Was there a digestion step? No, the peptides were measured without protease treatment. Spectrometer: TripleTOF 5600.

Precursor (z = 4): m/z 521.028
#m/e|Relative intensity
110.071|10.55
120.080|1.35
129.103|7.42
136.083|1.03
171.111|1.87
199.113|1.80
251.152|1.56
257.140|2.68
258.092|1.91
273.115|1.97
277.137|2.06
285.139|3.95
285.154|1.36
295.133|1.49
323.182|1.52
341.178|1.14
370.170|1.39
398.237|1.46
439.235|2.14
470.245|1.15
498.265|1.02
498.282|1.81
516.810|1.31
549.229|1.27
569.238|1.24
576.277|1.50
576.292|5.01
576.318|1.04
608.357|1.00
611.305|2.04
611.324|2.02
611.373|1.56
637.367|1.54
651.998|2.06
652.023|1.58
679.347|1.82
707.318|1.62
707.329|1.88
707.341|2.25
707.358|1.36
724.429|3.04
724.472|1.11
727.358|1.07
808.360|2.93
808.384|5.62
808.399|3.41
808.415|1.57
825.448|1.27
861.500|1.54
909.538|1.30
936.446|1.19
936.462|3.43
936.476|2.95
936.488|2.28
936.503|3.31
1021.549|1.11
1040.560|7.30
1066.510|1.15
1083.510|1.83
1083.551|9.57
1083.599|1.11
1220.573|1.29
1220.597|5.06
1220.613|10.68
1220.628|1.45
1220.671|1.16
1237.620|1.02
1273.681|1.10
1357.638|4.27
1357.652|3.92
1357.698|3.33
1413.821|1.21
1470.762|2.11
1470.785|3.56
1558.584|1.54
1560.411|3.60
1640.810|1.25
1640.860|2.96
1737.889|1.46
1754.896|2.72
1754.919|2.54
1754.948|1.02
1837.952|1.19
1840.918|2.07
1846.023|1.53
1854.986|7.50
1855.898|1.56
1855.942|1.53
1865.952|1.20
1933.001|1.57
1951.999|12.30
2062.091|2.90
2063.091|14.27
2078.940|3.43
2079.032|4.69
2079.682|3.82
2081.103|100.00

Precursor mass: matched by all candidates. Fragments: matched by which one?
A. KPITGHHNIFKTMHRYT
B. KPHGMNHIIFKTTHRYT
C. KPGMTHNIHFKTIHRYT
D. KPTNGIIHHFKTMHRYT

D (KPTNGIIHHFKTMHRYT).

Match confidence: 99%
Peak annotations:
110.07,immonium H
120.08,immonium F
285.15,internal-NGI
370.17,internal-PTNG
398.24,internal-NGII
439.24,y3
498.27,b5
576.29,y4
611.37,b6
637.37,b11^2+
679.35,y10^2+
707.33,y5
724.43,b7
727.36,y11-NH3^2+
808.38,y6
861.50,b8
936.48,y7
1066.51,y8-NH3
1083.55,y8
1220.60,y9
1273.68,b11
1357.65,y10
1357.70,b12-NH3
1470.76,y11
1640.86,y13
1737.89,y14-NH3
1754.90,y14
1837.95,y15-H2O
1855.94,y15
2081.10,prec